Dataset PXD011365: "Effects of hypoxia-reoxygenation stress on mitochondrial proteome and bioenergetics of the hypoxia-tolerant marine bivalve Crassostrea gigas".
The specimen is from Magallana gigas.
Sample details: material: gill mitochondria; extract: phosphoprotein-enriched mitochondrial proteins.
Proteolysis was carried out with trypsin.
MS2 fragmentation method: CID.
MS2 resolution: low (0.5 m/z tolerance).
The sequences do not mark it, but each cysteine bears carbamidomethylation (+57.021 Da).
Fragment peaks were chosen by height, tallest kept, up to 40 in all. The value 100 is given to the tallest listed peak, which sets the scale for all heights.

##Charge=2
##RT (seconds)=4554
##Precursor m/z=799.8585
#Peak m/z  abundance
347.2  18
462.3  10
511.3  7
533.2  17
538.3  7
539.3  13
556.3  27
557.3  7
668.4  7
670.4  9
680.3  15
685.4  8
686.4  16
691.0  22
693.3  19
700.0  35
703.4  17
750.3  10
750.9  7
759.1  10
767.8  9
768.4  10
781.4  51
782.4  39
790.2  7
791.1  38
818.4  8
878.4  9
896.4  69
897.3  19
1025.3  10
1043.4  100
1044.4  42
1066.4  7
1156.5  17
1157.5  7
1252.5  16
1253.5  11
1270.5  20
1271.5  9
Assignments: 347.2 -> y3+; 462.3 -> y4+; 533.2 -> y5+; 680.3 -> y6+; 781.4 -> y7+; 896.4 -> y8+; 1043.4 -> y9+; 1156.5 -> y10+; 1270.5 -> y11+; 700.0 -> y12++; 750.3 -> y13++; 556.3 -> b5+; 703.4 -> b6+; 818.4 -> b7+; 1066.4 -> b9+; 1252.5 -> b11+; 878.4 -> y8-H2O+; 1025.3 -> y9-H2O+; 691.0 -> y12-H2O++; 538.3 -> b5-H2O+; 539.3 -> b5-NH3+; 685.4 -> b6-H2O+; 686.4 -> b6-NH3+; 791.1 -> prec-H2O++; 557.3 -> b5+ isotope; 897.3 -> y8+ isotope; 1044.4 -> y9+ isotope; 1157.5 -> y10+ isotope; 1271.5 -> y11+ isotope
Top candidate: VTQNLFDTM[+15.9949]ADN[+0.9840]GR, fairly high
Molecular formula: C65H103N19O26S; Matched intensity: 83%; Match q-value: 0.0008